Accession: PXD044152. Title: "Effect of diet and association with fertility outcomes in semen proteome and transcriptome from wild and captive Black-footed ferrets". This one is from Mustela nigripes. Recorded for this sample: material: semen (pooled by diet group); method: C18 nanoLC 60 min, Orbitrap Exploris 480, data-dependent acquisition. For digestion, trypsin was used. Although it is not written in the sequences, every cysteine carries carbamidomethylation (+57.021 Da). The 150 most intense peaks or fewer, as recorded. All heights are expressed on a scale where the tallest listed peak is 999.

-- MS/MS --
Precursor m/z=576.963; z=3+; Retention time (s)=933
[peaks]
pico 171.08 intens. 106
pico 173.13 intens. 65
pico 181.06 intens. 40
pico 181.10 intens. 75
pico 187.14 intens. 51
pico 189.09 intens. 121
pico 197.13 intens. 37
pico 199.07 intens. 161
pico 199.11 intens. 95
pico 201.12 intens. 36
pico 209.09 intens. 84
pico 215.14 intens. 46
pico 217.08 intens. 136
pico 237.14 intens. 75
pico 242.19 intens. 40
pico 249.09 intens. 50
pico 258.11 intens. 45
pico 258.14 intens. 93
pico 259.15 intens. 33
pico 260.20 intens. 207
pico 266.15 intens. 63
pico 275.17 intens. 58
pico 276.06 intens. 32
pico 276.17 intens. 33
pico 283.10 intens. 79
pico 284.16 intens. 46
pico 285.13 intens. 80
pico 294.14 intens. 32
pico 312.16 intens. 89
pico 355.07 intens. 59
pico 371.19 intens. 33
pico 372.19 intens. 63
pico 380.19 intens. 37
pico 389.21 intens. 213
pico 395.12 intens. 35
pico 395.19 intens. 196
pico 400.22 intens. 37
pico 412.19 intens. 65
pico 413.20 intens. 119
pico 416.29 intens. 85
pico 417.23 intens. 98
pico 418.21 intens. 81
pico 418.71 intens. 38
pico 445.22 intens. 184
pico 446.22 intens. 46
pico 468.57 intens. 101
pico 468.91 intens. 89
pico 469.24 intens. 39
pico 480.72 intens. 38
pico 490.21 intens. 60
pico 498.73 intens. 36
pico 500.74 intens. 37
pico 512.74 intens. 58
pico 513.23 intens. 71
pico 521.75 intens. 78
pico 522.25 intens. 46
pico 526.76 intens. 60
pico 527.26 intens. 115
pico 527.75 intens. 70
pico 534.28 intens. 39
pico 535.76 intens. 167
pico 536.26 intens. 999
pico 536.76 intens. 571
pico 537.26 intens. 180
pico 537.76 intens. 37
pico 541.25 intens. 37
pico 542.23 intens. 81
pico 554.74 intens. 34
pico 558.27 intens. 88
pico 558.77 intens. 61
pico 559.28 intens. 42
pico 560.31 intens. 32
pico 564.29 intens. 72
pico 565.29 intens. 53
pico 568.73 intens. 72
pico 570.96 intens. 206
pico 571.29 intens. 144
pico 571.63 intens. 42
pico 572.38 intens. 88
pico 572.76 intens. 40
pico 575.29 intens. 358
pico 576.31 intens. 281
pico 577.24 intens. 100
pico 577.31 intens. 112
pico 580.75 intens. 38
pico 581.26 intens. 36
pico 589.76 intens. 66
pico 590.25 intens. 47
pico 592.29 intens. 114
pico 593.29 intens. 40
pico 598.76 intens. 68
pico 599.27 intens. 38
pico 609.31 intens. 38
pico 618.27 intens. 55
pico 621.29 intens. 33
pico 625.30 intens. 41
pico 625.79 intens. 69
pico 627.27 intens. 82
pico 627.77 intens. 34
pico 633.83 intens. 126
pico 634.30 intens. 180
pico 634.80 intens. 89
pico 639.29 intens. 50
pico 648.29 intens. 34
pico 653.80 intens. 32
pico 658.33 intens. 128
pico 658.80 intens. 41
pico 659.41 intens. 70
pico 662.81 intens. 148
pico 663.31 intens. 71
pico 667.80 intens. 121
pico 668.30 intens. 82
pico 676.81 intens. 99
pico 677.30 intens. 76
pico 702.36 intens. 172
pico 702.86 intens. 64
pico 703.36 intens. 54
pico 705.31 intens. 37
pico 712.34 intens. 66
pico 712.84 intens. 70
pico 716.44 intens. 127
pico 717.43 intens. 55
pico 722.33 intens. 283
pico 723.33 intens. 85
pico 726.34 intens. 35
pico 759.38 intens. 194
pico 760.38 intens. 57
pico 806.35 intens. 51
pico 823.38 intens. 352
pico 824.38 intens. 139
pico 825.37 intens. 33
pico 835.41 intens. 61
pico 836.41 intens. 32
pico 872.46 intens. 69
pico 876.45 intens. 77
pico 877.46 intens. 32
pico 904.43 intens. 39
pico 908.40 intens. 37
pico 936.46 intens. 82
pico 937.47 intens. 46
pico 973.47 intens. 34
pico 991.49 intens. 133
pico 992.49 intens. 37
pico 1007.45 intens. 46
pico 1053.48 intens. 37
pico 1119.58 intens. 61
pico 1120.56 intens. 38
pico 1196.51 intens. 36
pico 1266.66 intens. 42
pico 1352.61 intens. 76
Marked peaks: 260.20: y2, 416.29: y4, 572.38: y6, 659.41: y7, 716.44: y8, 876.45: y9, 991.49: y10, 1119.58: y11, 1266.66: y12, 633.83: y12(2+), 702.36: y13(2+), 468.57: y13(3+), 242.19: y2-18, 973.47: y10-18, 209.09: b2-18, 445.22: b4-18, 592.29: b5-18, 835.41: b7-18, 418.21: b7-18(2+), 1196.51: b11-18, 598.76: b11-18(2+), 648.29: b12-18(2+), 1352.61: b13-18, 676.81: b13-18(2+), 726.34: b14-18(2+), 199.11: a2, 570.96: precursor-18(3+), 418.71: b7-18(2+) M+1, 446.22: b4-18 M+1, 468.91: y13(3+) M+1, 571.29: precursor-18(3+) M+1, 593.29: b5-18 M+1, 599.27: b11-18(2+) M+1, 677.30: b13-18(2+) M+1, 702.86: y13(2+) M+1, 703.36: y13(2+) M+2, 717.43: y8 M+1, 836.41: b7-18 M+1, 877.46: y9 M+1, 992.49: y10 M+1
Proposed sequence: EPVHFKDCGSGVGVIK 0.99
PTMs: only the fixed ones | Formula: C76H121N21O23S | Neutral mass: 1727.867 Da | Peptide ends: one end was not made by the enzyme